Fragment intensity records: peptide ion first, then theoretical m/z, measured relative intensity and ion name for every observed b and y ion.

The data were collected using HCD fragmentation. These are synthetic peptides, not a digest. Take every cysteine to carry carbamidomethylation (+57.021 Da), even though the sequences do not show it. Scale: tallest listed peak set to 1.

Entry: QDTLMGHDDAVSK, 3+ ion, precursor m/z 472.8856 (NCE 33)
147.113|0.370 <y1>;234.145|0.670 <y2>;244.093|0.070 <b2>;333.213|0.070 <y3>;345.140|0.020 <b3>;386.185|0.620 <y7(2+)>;
404.250|0.140 <y4>;414.696|0.890 <y8(2+)>;480.216|1.000 <y9(2+)>;519.277|0.120 <y5>;536.758|0.250 <y10(2+)>;587.282|0.100 <y11(2+)>;
634.304|0.370 <y6>;635.772|0.020 <b12(2+)>;644.796|0.050 <y12(2+)>;771.363|0.090 <y7>;828.385|0.270 <y8>;959.425|0.110 <y9>

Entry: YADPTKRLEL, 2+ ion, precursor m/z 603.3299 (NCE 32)
132.102|0.020 <y1>;235.108|0.220 <b2>;350.135|0.190 <b3>;380.240|0.020 <y6(2+)>;416.719|0.010 <b7(2+)>;428.766|0.800 <y7(2+)>;
486.280|0.260 <y8(2+)>;521.798|0.140 <y9(2+)>;530.330|0.070 <y4>;537.783|0.050 <b9(2+)>;658.425|0.100 <y5>;759.472|0.180 <y6>;
832.431|0.010 <b7>;856.525|1.000 <y7>;971.552|0.250 <y8>;1042.589|0.090 <y9>

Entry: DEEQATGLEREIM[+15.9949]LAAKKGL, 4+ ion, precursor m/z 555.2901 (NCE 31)
132.102|0.141 <y1>;189.123|0.038 <y2>;245.077|1.000 <b2>;294.197|0.038 <y6(2+)>;317.218|0.103 <y3>;350.739|0.038 <y7(2+)>;
374.119|0.244 <b3>;424.257|0.090 <y8(2+)>;445.313|0.051 <y4>;480.799|0.051 <y9(2+)>;496.625|0.077 <y13(3+)>;502.178|0.064 <b4>;
515.632|0.410 <y14(3+)>;516.350|0.141 <y5>;549.315|0.769 <y15(3+)>;572.994|0.974 <y16(3+)>;573.215|0.038 <b5>;587.388|0.205 <y6>;
615.680|0.436 <y17(3+)>;623.371|0.077 <y11(2+)>;629.781|0.026 <b11(2+)>;658.694|0.667 <y18(3+)>;687.892|0.244 <y12(2+)>;700.472|0.141 <y7>;
744.434|0.103 <y13(2+)>;772.945|0.590 <y14(2+)>;823.469|0.423 <y15(2+)>;847.507|0.064 <y8>;858.987|0.372 <y16(2+)>

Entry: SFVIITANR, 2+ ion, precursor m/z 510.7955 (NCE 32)
175.119|0.070 <y1>;235.108|0.840 <b2>;289.162|0.060 <y2>;334.176|0.450 <b3>;360.199|0.100 <y3>;447.260|0.070 <b4>;
461.247|0.510 <y4>;574.331|1.000 <y5>;687.415|0.960 <y6>;786.483|0.560 <y7>

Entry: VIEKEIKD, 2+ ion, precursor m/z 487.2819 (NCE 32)
134.045|0.050 <y1>;213.160|0.340 <b2>;262.140|0.330 <y2>;316.684|0.020 <y5(2+)>;342.202|0.060 <b3>;375.224|0.210 <y3>;
381.206|0.050 <y6(2+)>;420.763|0.020 <b7(2+)>;437.748|0.320 <y7(2+)>;470.297|0.040 <b4>;504.266|0.140 <y4>;599.340|0.230 <b5>;
632.361|0.310 <y5>;712.424|0.110 <b6>;761.404|1.000 <y6>;874.488|0.370 <y7>

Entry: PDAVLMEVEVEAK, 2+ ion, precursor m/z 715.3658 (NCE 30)
147.113|0.130 <y1>;213.087|0.480 <b2>;218.150|0.140 <y2>;284.124|1.000 <b3>;347.193|0.110 <y3>;383.193|0.570 <b4>;
446.261|0.140 <y4>;496.277|0.190 <b5>;575.304|0.140 <y5>;627.317|0.070 <b6>;674.372|0.180 <y6>;756.360|0.060 <b7>;
803.415|0.280 <y7>;855.428|0.040 <b8>;934.455|0.760 <y8>;984.471|0.060 <b9>;1047.539|0.830 <y9>;1083.539|0.040 <b10>;
1146.608|0.200 <y10>;1212.582|0.020 <b11>;1217.645|0.220 <y11>;1332.672|0.210 <y12>

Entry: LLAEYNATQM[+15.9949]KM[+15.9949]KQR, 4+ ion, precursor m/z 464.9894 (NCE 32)
175.119|0.264 <y1>;227.175|0.472 <b2>;298.213|0.110 <b3>;303.178|0.088 <y2>;361.520|0.033 <y8(3+)>;427.255|0.099 <b4>;
431.272|0.110 <y3>;477.567|0.121 <y11(3+)>;491.252|0.099 <y7(2+)>;520.582|0.066 <y12(3+)>;541.776|0.539 <y8(2+)>;544.261|0.033 <y13(3+)>;
577.294|0.615 <y9(2+)>;578.308|0.198 <y4>;590.318|0.055 <b5>;634.316|0.681 <y10(2+)>;706.403|0.088 <y5>;715.848|1.000 <y11(2+)>;
780.369|0.494 <y12(2+)>;815.887|0.209 <y13(2+)>

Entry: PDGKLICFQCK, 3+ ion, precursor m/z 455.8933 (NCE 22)
147.113|0.040 <y1>;213.087|0.070 <b2>;256.147|0.010 <b5(2+)>;307.143|0.060 <y2>;312.689|0.080 <b6(2+)>;371.654|0.060 <y5(2+)>;
392.705|0.050 <b7(2+)>;398.203|0.030 <b4>;428.196|0.020 <y6(2+)>;435.202|0.040 <y3>;511.287|0.050 <b5>;530.268|0.030 <b9(2+)>;
577.296|0.400 <y9(2+)>;582.270|0.150 <y4>;610.284|0.010 <b10(2+)>;624.372|0.030 <b6>;634.810|1.000 <y10(2+)>;742.301|0.250 <y5>;
855.385|0.060 <y6>;968.469|0.060 <y7>

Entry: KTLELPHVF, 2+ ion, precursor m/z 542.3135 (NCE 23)
265.155|0.222 <y2>;410.240|0.667 <b7(2+)>;459.774|1.000 <b8(2+)>;499.266|0.222 <y4>;819.472|0.222 <b7>;854.477|0.222 <y7>;
955.525|0.333 <y8>

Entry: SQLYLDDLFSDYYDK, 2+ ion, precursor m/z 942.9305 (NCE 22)
147.113|0.040 <y1>;216.098|1.000 <b2>;262.140|0.130 <y2>;329.182|0.870 <b3>;425.203|0.170 <y3>;492.245|0.430 <b4>;
588.266|0.140 <y4>;605.329|0.280 <b5>;697.312|0.020 <y11(2+)>;703.293|0.110 <y5>;720.356|0.120 <b6>;778.843|0.050 <y12(2+)>;
790.325|0.410 <y6>;835.383|0.390 <b7>;899.415|0.030 <y14(2+)>;937.394|0.490 <y7>;948.467|0.140 <b8>;1050.478|0.180 <y8>;
1095.536|0.120 <b9>;1165.505|0.300 <y9>;1182.568|0.030 <b10>;1280.532|0.870 <y10>;1297.595|0.040 <b11>;1393.616|0.850 <y11>;
1460.658|0.040 <b12>;1556.679|0.840 <y12>;1623.721|0.030 <b13>;1669.763|0.400 <y13>;1738.748|0.020 <b14>

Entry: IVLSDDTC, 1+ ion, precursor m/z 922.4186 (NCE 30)
179.048|0.440 <y1>;213.160|1.000 <b2>;280.096|0.510 <y2>;326.244|0.190 <b3>;395.123|0.110 <y3>;413.276|0.050 <b4>;
510.150|0.080 <y4>;528.303|0.050 <b5>;597.182|0.140 <y5>;643.330|0.070 <b6>;710.266|0.150 <y6>

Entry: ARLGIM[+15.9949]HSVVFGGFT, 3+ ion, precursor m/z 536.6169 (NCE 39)
120.066|0.600 <y1>;228.146|0.030 <b2>;267.134|0.060 <y2>;329.689|0.030 <b6(2+)>;398.218|0.360 <b7(2+)>;441.734|1.000 <b8(2+)>;
491.269|0.360 <b9(2+)>;511.335|0.150 <b5>;540.803|0.200 <b10(2+)>;614.337|0.020 <b11(2+)>;642.848|0.020 <b12(2+)>;658.370|0.220 <b6>;
671.358|0.010 <b13(2+)>;795.429|0.040 <b7>;882.461|0.020 <b8>;981.530|0.030 <b9>;1080.598|0.010 <b10>

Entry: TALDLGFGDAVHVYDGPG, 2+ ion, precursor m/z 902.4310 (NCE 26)
173.092|1.000 <y2>;230.114|0.270 <y3>;286.176|0.170 <b3>;345.140|0.110 <y4>;401.203|0.750 <b4>;508.204|0.090 <y5>;
514.287|0.190 <b5>;571.309|0.130 <b6>;599.299|0.010 <b12(2+)>;607.272|0.030 <y6>;645.791|0.020 <y13(2+)>;648.833|0.010 <b13(2+)>;
702.333|0.050 <y14(2+)>;718.377|0.120 <b7>;744.331|0.300 <y7>;759.847|0.030 <y15(2+)>;775.398|0.020 <b8>;787.878|0.020 <b15(2+)>;
816.389|0.120 <y16(2+)>;843.400|0.080 <y8>;890.425|0.040 <b9>;914.437|0.140 <y9>;961.463|0.030 <b10>;1029.464|0.100 <y10>;
1060.531|0.040 <b11>;1086.485|0.570 <y11>;1197.590|0.060 <b12>;1233.553|0.320 <y12>;1290.575|0.880 <y13>;1296.658|0.090 <b13>;
1403.659|0.220 <y14>;1459.722|0.110 <b14>;1518.686|0.180 <y15>;1574.749|0.100 <b15>;1631.770|0.140 <y16>